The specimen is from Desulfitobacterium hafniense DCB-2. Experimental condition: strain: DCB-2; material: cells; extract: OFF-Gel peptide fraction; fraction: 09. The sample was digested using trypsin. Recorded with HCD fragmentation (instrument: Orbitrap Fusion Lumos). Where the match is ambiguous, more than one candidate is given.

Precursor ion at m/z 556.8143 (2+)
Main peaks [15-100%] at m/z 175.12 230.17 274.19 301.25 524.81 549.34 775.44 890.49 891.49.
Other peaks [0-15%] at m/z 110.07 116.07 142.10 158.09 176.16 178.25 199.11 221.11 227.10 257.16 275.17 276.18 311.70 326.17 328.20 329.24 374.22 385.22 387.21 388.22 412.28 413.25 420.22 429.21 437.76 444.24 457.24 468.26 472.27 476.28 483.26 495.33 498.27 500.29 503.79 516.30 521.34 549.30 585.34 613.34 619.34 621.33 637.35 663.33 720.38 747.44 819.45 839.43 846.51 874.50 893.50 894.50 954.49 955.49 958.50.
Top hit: [TMT6plex]-VM[Oxidation]HPEVR
Posterior probability: 99%
Other possibilities: none
PTMs: a TMT 6/10/11-plex tag on the N-terminus and oxidation on M2 | Chemical formula: C45[13C]4H82N13[15N]O13S | Monoisotopic mass: 1111.6011 Da | Precursor error: +11.6 ppm | Bonds covered: 5 of 6 | Observed mass: 1111.614 Da | Order not fixed by the main ion series: P4-E5
Fragment annotation: 175.12 y1 +R; 274.19 y2 +V; 500.29 y4 +PE; 637.35 y5 +H; 329.24 b1 +[TMT6plex]-V; 476.28 b2 +M[Oxidation]; 613.34 b3 +H; 839.43 b5 +PE; 420.22 b5²⁺; 158.09 y1-NH3; 257.16 y2-NH3; 385.22 y3-H2O; 483.26 y4-NH3; 619.34 y5-H2O; 720.38 y6-CH4SO; 412.28 b2-CH4SO; 549.34 b3-CH4SO; 775.44 b5-CH4SO; 874.50 b6-CH4SO; 301.25 a1; 585.34 a3; 524.81 prec-CH4SO²⁺; 326.17 internal PEV; 110.07 imm H; 230.17 whole tag